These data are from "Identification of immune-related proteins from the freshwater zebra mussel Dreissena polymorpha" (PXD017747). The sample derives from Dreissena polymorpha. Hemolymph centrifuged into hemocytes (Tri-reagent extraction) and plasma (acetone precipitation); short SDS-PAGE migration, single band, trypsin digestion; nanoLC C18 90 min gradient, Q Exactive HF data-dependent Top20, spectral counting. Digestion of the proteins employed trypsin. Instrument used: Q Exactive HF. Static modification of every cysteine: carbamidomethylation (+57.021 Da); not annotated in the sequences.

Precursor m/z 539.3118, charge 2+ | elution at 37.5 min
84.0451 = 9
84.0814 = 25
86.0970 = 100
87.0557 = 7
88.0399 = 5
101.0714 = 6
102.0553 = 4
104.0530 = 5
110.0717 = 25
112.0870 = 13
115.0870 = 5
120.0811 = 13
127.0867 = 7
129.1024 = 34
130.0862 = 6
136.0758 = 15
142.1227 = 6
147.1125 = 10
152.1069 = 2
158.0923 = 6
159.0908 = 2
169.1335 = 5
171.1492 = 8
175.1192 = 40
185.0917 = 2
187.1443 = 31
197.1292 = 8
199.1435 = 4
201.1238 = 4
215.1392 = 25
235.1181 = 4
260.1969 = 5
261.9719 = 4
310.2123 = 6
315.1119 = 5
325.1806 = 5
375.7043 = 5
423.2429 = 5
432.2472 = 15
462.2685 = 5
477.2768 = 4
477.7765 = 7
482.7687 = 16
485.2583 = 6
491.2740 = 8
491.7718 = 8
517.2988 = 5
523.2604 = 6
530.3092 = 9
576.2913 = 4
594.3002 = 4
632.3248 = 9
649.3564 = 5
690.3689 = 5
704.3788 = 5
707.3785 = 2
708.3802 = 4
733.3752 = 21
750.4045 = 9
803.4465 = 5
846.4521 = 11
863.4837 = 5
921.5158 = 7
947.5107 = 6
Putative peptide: LTITFNGRR
Estimated probability: 0.99
Alternative assignments: none in contention
Modifications: none; Precursor mass error: -0.0 ppm; Matched intensity: 57%; Bond coverage: 5 of 8; Residues whose order the peaks leave open: F5-R8
Ion assignments:
| m/z | ion |
|---|---|
| 175.1192 | y1 |
| 649.3564 | y5 |
| 325.1806 | y5++ |
| 750.4045 | y6 |
| 375.7043 | y6++ |
| 863.4837 | y7 |
| 432.2472 | y7++ |
| 482.7687 | y8++ |
| 215.1392 | b2 |
| 158.0923 | y1-NH3 |
| 485.2583 | y4-NH3 |
| 632.3248 | y5-NH3 |
| 733.3752 | y6-NH3 |
| 846.4521 | y7-NH3 |
| 423.2429 | y7-H2O++ |
| 947.5107 | y8-NH3 |
| 197.1292 | b2-H2O |
| 310.2123 | b3-H2O |
| 187.1443 | a2 |
| 530.3092 | p-H2O++ |
| 86.0970 | Imm-L/I |
| 87.0557 | Imm-N |
| 112.0870 | Imm-R-NH3 |
| 120.0811 | Imm-F |